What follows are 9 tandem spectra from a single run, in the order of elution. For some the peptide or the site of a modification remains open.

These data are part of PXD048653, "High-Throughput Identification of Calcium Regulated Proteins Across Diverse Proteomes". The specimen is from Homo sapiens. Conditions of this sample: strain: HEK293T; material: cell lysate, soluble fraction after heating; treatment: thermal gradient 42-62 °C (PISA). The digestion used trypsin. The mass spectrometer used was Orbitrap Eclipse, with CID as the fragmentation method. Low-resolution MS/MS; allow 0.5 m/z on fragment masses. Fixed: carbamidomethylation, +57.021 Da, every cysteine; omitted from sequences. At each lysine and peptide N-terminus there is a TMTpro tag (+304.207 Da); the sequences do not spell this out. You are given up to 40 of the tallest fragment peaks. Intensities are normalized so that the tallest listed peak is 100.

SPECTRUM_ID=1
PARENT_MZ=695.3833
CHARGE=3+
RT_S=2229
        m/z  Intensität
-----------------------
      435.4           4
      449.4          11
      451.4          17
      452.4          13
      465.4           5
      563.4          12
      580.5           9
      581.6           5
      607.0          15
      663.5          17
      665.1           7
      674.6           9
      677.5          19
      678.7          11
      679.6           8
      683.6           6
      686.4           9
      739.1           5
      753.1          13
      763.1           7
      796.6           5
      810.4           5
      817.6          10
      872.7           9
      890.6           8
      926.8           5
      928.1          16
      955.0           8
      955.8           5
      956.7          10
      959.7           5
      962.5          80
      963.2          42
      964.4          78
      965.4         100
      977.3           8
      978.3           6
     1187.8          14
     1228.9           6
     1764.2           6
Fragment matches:
mz,ion
451.4,y(1) +K
580.5,y(2) +E
872.7,y(4) +YE
959.7,y(5) +S
1187.8,y(7) +PM
465.4,b(1) +C
449.4,b(2)++ +K
607.0,b(5)++ +PMS
753.1,b(7)++ +YE
817.6,b(8)++ +E
563.4,b(4)++ or y(2)-NH3
Interpretation: CKPMSYEEK
Est. probability: 99%
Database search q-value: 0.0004
From protein: Bromodomain-containing protein 4 (BRD4, O60885)
Species: Homo sapiens
Order not shown by the fragments: P3-M4, Y6-E7

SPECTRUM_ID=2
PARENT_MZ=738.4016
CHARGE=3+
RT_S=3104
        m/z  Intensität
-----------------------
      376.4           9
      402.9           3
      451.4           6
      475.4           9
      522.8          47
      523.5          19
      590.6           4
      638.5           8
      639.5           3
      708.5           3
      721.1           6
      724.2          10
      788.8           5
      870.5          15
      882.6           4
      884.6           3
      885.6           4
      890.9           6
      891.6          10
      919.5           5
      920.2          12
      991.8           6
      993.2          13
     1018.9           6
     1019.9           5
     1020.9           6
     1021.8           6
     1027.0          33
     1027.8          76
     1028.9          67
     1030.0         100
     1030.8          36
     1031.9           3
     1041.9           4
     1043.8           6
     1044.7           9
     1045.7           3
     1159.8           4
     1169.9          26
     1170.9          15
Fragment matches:
mz,ion
451.4,y(1) +K
1044.7,y(5)
522.8,y(5)++
1159.8,y(6) +D
919.5,y(12)++
376.4,b(1) +A
475.4,b(2) +V
638.5,b(3) +Y
1169.9,b(8)
724.2,b(10)++ +YN
590.6,y(2)-NH3
639.5,b(3) isotope
1045.7,y(5) isotope
1170.9,b(8) isotope
Interpretation: AVYTTTLDYNCRK
Est. probability: 99%
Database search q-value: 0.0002
From protein: Refilin-B (RFLNB, Q8N5W9)
Species: Homo sapiens
Order not shown by the fragments: T4-L7, Y9-N10, C11-R12

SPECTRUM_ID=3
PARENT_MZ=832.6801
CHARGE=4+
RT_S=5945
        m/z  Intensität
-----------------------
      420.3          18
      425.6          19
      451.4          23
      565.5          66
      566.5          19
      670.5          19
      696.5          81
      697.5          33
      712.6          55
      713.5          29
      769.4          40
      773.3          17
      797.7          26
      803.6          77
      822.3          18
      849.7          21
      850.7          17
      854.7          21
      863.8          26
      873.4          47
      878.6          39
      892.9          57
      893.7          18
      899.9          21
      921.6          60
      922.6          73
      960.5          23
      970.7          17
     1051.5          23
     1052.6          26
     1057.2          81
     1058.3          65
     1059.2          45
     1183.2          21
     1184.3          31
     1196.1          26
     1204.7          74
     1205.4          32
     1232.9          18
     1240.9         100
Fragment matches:
mz,ion
451.4,y(1) +K
565.5,y(2) +N
712.6,y(3) +F
849.7,y(4) +H
425.6,y(4)++
892.9,y(12)++
670.5,y(14)+++ +SH
878.6,y(20)+++
420.3,b(1) +D
696.5,b(3) +FE
921.6,b(5) +PQ
773.3,b(11)++
566.5,y(2) isotope
697.5,b(3) isotope
713.5,y(3) isotope
Interpretation: DFEPQPGNMSHPRPWLGLDHFNK
Est. probability: 90%
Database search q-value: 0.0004
From protein: Ubiquitin carboxyl-terminal hydrolase 7 (USP7, Q93009)
Species: Homo sapiens
Order not shown by the fragments: F2-E3, P4-Q5, P6-M9, S10-H11, P12-D19

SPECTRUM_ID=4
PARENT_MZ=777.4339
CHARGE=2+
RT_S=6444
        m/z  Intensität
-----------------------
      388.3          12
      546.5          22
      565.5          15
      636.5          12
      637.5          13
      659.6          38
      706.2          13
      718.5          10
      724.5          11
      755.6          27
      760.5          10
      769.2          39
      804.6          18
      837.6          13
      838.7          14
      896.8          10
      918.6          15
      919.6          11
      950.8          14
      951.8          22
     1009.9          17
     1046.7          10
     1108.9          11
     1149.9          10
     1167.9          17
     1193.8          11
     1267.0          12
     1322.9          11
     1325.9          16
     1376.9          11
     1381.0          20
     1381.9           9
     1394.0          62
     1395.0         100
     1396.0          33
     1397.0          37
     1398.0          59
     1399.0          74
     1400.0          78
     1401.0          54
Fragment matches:
mz,ion
388.3,y(3) +VNR
637.5,b(3) +GFQ
724.5,b(4) +S
837.6,b(5) +L
950.8,b(6) +L
1149.9,b(8)-NH3
Interpretation: GFQSLLSEVNR
Est. probability: 90%
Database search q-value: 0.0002
From protein: Serpin B8 (SERPINB8, P50452)
Species: Homo sapiens
Order not shown by the fragments: G1-Q3, S7-E8, V9-R11

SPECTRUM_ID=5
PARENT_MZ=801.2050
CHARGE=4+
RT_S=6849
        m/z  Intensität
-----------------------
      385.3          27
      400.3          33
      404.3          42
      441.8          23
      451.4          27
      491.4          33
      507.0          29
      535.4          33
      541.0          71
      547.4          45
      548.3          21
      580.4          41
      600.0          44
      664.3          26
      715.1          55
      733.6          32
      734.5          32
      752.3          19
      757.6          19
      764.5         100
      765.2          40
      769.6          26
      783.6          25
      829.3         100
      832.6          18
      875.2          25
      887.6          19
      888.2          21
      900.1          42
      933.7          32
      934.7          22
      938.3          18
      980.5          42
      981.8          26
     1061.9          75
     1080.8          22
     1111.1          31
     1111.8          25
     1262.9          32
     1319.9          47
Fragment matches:
mz,ion
451.4,y(1) +K
580.4,y(2) +E
507.0,y(3)++ +K
535.4,y(4)++ +G
600.0,y(5)++ +E
664.3,y(6)++ +E
715.1,y(7)++ +T
764.5,y(8)++ +V
900.1,y(11)++ +GTI
980.5,y(12)++ +C
1061.9,y(13)++ +Y
1111.1,y(14)++ +V
933.7,y(20)+++
404.3,b(1) +V
769.6,b(5)
385.3,b(5)++
441.8,b(6)++ +L
981.8,b(7) +V
1080.8,b(8) +V
887.6,b(14)++
938.3,b(15)++ +T
752.3,b(5)-NH3
829.3,b(13)-H2O++
Interpretation: VPPNGLVVYCGTIVTEEGKEK
Est. probability: 99%
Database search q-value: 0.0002
From protein: Eukaryotic peptide chain release factor subunit 1 (ETF1, P62495)
Species: Homo sapiens
Order not shown by the fragments: P2-G5, G11-I13

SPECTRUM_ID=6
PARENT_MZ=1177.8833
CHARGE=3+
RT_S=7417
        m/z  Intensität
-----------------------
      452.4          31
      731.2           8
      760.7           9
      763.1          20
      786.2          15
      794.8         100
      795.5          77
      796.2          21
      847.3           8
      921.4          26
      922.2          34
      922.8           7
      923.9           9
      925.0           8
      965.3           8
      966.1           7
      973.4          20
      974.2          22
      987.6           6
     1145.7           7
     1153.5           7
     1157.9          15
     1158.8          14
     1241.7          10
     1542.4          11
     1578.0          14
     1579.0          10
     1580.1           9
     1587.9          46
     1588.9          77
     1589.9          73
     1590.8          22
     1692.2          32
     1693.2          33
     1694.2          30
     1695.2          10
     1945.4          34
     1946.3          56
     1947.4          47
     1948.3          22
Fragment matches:
mz,ion
987.6,y(9)
1587.9,y(15)
794.8,y(15)++
921.4,y(18)++ +PGV
452.4,b(1) +F
1157.9,b(10)
1578.0,b(14)
1692.2,b(15) +N
923.9,b(17)++ +PG
1945.4,b(18) +V
973.4,b(18)++
1158.8,b(10) isotope
1579.0,b(14) isotope
1693.2,b(15) isotope
Interpretation: FPPLGGGGGIGYEANPGVPPATM(ox)SGSMMGSDM(ox)R
Est. probability: 10%
Could also be: FPPLGGGGGIGYEANPGVPPATM(ox)SGSM(ox)MGSDMR (10%); FPPLGGGGGIGYEANPGVPPATM(ox)SGSMM(ox)GSDMR (10%); FPPLGGGGGIGYEANPGVPPATMSGSM(ox)MGSDM(ox)R (10%); other (60%)
These differ only in where the modification sits.

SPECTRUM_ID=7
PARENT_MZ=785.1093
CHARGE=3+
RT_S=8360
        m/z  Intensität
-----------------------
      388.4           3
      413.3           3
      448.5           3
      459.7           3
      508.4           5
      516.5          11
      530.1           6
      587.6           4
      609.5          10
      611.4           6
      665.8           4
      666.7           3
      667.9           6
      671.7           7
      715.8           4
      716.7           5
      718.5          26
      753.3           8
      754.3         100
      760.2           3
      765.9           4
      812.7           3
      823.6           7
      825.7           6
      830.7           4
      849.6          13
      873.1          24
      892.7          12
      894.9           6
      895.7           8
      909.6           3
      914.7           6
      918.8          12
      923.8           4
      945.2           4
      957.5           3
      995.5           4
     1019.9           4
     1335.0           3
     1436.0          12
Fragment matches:
mz,ion
508.4,y(2) +KG
609.5,y(3) +T
918.8,y(6) +PLV
1019.9,y(7) +T
753.3,y(11)++
849.6,b(4)
611.4,b(7)++ +PQM(ox)
1335.0,b(8) +I
667.9,b(8)++
1436.0,b(9) +T
718.5,b(9)++
823.6,b(11)++ +PL
873.1,b(12)++ +V
923.8,b(13)++ +T
914.7,b(13)-H2O++
Interpretation: YYAFPQM(ox)ITPLVTKG
Est. probability: 90%
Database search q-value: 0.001
From protein: Guanidinoacetate N-methyltransferase (GAMT, Q14353)
Species: Homo sapiens
Order not shown by the fragments: Y1-F4, P5-M7, P10-L11, K14-G15

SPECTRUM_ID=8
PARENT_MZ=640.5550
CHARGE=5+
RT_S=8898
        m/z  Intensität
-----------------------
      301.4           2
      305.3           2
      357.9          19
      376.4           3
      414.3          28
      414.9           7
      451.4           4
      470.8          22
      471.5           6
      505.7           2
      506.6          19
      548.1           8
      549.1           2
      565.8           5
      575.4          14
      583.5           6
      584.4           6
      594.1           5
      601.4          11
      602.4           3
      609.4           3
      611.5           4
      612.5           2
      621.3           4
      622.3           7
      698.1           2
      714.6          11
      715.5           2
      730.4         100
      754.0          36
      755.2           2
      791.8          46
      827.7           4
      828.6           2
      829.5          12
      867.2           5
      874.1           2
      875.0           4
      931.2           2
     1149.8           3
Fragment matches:
mz,ion
730.4,y(15)+++
754.0,y(16)+++ +A
791.8,y(17)+++ +I
829.5,y(18)+++ +L
867.2,y(19)+++ +L
376.4,b(1) +A
601.4,b(3) +PQ
714.6,b(4) +L
357.9,b(4)++
827.7,b(5) +L
414.3,b(5)++
470.8,b(6)++ +I
583.5,b(3)-H2O
506.6,b(7)++ or y(4)-H2O
602.4,b(3) isotope
715.5,b(4) isotope
828.6,b(5) isotope
Interpretation: APQLLIAPFKEEDEWDSPHIVR
Est. probability: 90%
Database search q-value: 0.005
From protein: Prolyl 4-hydroxylase subunit alpha-2 (P4HA2, O15460)
Species: Homo sapiens
Order not shown by the fragments: P2-Q3, P8-R22

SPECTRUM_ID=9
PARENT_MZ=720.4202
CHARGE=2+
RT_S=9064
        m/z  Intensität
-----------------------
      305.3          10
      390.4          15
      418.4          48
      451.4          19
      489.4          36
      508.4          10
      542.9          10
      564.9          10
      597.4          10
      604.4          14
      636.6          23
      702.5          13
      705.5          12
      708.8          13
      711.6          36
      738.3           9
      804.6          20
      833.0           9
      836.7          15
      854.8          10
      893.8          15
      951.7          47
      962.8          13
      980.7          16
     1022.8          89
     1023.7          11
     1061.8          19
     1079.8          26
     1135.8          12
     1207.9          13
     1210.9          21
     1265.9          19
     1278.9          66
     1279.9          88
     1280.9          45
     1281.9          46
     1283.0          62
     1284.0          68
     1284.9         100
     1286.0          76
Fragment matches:
mz,ion
604.4,y(5)
804.6,y(7) +SL
951.7,y(8) +F
1022.8,y(9) +A
418.4,b(1) +L
489.4,b(2) +A
636.6,b(3) +F
836.7,b(5) +SL
893.8,b(6) +G
980.7,b(7) +S
1079.8,b(8) +V
1265.9,b(9) +W
705.5,b(4)-H2O
962.8,b(7)-H2O
1061.8,b(8)-H2O
390.4,a(1)
711.6,p-H2O++
1023.7,y(9) isotope
Interpretation: LAFSLGSVWR
Est. probability: 99%
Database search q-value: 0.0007
From protein: Retinal dehydrogenase 2 (ALDH1A2, O94788)
Species: Homo sapiens
Order not shown by the fragments: S4-L5